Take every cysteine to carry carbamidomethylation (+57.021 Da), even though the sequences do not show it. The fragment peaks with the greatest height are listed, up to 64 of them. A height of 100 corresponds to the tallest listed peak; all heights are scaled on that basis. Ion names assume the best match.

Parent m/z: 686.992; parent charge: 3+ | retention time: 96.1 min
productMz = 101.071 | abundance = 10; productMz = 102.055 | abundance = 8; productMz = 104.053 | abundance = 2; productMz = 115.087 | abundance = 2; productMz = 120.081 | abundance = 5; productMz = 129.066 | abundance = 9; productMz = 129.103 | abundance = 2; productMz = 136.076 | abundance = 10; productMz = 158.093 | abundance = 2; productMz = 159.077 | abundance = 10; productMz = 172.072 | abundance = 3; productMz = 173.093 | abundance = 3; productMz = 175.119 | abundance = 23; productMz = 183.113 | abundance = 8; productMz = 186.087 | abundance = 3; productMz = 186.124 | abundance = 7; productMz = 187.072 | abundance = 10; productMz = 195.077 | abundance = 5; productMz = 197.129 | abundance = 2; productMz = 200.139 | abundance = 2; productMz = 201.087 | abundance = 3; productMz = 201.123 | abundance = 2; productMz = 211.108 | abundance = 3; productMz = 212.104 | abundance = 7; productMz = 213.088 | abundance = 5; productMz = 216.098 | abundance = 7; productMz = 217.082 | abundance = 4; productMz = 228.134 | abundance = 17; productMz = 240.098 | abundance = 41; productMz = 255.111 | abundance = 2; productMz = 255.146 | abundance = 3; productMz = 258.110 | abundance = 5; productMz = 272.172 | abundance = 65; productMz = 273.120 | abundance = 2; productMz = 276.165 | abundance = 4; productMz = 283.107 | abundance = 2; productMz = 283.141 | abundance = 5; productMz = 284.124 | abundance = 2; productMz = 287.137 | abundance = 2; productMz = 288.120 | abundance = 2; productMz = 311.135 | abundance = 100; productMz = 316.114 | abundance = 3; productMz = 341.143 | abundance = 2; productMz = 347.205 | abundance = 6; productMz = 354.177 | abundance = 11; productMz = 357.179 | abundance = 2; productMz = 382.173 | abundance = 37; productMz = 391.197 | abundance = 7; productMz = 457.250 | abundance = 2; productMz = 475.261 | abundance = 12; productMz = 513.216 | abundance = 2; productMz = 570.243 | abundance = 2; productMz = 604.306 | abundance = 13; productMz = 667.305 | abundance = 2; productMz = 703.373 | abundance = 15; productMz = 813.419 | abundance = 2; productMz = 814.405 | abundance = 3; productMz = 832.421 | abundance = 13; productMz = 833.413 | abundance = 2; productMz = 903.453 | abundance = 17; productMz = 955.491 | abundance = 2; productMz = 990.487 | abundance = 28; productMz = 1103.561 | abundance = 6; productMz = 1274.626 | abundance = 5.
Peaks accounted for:
- 311.135: b3
- 240.098: b2
- 382.173: b4
- 990.487: y9
- 175.119: y1
- 228.134: int NL
- 903.453: y8
- 703.373: y6
- 604.306: y5
- 832.421: y7
- 475.261: y4
- 354.177: a4
- 159.077: int SA
- 101.071: Imm-Q
- 102.055: Imm-E
- 183.113: int LS-18
- 212.104: a2
- 216.098: int SQ
- 1103.561: y10
- 347.205: y3
- 283.141: a3
- 1274.626: y12
- 258.110: int EQ
- 276.165: y2
- 173.093: int AT
- 186.087: int QG
- 814.405: y7-18
- 201.087: int AE
- 172.072: int GN
- 288.120: int SAE
- 513.216: b5
- 201.123: int LS
- 104.053: Imm-M
- 255.111: int GSQ-18
- 200.139: int NL-28
- 158.093: y1-17
- 570.243: b6
- 357.179: int VEQ
- 457.250: y4-18
- 273.120: int GSQ
Candidate: [Gln->pyro-Glu]-QQAAMGSQGNLSAEVEQATR (99%)
Elemental formula: C82H135N27O33S | Matched intensity: 74% | Bond coverage: 16 of 19 | Protein match: V-type proton ATPase subunit G (ATP6V1G2, A0ABI7ZCS3) | Position in protein: 99-118 | Observed mass: 2057.954 Da | Order not shown by the fragments: Q1-Q2, S7-Q8, G9-N10

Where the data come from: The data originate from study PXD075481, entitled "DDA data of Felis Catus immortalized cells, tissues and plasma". Material from Felis catus was analysed. The sample: material: brain tissue; health: healthy. The protein sample was treated with trypsin for digestion. Run on Q Exactive HF, fragmented with HCD.